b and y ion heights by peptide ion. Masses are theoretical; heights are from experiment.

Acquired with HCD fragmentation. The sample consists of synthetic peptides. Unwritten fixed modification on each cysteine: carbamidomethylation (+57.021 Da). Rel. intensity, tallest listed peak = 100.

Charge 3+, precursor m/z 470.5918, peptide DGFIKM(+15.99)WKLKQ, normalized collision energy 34
147.076 ... 100 = y1+
173.056 ... 31 = b2+
275.171 ... 38 = y2+
320.124 ... 49 = b3+
351.719 ... 3 = y5++
388.255 ... 31 = y3+
425.236 ... 13 = y6++
433.208 ... 6 = b4+
489.284 ... 95 = y7++
516.350 ... 25 = y4+
545.826 ... 73 = y8++
561.303 ... 4 = b5+
568.302 ... 8 = b9++
619.360 ... 24 = y9++
632.350 ... 12 = b10++
647.871 ... 13 = y10++
702.430 ... 22 = y5+
708.339 ... 9 = b6+
849.465 ... 28 = y6+
894.418 ... 4 = b7+
977.560 ... 7 = y7+

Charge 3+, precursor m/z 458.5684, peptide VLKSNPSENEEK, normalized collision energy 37
147.113 ... 100 = y1+
276.155 ... 39 = y2+
341.255 ... 21 = b3+
416.688 ... 26 = y7++
519.241 ... 24 = y4+
542.330 ... 18 = b5+
648.284 ... 21 = y5+
735.316 ... 61 = y6+
832.368 ... 24 = y7+

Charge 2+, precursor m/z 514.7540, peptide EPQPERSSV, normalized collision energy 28
118.086 ... 5 = y1+
205.118 ... 5 = y2+
227.103 ... 2 = b2+
292.150 ... 1 = y3+
337.677 ... 19 = y6++
355.161 ... 2 = b3+
448.251 ... 9 = y4+
450.233 ... 4 = y8++
577.294 ... 5 = y5+
674.347 ... 100 = y6+
802.405 ... 9 = y7+

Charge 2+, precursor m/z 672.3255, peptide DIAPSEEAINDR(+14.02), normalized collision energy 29
189.135 ... 4 = y1+
229.118 ... 29 = b2+
300.155 ... 8 = b3+
304.162 ... 1 = y2+
418.204 ... 6 = y3+
522.751 ... 100 = y9++
531.289 ... 7 = y4+
558.270 ... 29 = y10++
602.326 ... 11 = y5+
731.368 ... 12 = y6+
860.411 ... 10 = y7+
947.443 ... 20 = y8+
1044.496 ... 55 = y9+
1115.533 ... 11 = y10+